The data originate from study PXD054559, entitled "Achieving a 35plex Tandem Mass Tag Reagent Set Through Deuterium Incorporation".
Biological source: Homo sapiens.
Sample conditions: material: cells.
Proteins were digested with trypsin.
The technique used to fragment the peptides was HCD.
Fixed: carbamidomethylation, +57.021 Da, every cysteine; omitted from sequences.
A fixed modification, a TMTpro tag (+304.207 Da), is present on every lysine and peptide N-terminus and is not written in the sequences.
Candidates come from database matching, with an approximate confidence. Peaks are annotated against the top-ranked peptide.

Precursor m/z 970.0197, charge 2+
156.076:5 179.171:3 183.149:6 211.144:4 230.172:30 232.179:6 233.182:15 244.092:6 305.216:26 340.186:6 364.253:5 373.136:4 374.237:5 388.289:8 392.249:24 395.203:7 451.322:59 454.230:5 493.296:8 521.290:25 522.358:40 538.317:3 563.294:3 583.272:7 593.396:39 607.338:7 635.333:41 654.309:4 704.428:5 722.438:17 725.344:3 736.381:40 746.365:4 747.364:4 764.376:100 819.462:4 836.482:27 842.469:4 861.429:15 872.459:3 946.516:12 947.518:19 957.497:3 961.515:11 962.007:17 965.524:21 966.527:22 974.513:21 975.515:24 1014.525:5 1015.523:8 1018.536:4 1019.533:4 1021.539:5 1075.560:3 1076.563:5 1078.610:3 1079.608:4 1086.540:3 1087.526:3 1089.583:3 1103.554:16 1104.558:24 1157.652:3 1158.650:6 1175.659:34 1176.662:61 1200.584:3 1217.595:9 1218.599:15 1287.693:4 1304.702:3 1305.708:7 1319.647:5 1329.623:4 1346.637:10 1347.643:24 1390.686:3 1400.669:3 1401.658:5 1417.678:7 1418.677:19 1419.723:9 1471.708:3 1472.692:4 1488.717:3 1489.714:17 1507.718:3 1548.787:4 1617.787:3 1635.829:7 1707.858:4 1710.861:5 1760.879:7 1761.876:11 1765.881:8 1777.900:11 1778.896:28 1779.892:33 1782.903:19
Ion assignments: 451.322 [y1] | 522.358 [y2] | 593.396 [y3] | 722.438 [y4] | 836.482 [y5] | 965.524 [y6] | 1078.610 [y7] | 1175.659 [y8] | 1304.702 [y9] | 392.249 [b1] | 521.290 [b2] | 635.333 [b3] | 764.376 [b4] | 861.429 [b5] | 974.513 [b6] | 1103.554 [b7] | 1217.595 [b8] | 1346.637 [b9] | 1417.678 [b10] | 1488.717 [b11] | 704.428 [y4-H2O] | 819.462 [y5-NH3] | 947.518 [y6-H2O] | 1157.652 [y8-H2O] | 746.365 [b4-H2O] | 1329.623 [b9-NH3] | 364.253 [a1] | 493.296 [a2] | 607.338 [a3] | 736.381 [a4] | 946.516 [a6] | 1075.560 [a7] | 183.149 [internal PI-CO] | 211.144 [internal PI] | 244.092 [internal EN] | 340.186 [internal EPI] | 373.136 [internal ENE] | 454.230 [internal NEPI] | 583.272 [internal PIENE] | 654.309 [internal PIENEA] | 305.216 [whole tag] | 966.527 [y6+i] | 975.515 [b6+i] | 1079.608 [y7+i]
Hits:
  SENEPIENEAAK (0.99)
Modified residues: only the fixed ones
Chemical formula: C70[13C]14H137N17[15N]4O30
Theoretical neutral mass: 1938.0191 Da
Precursor error: +2.9 ppm
Explained intensity: 59%
Precursor neutral mass: 1938.025 Da
Stretches of unproven order: none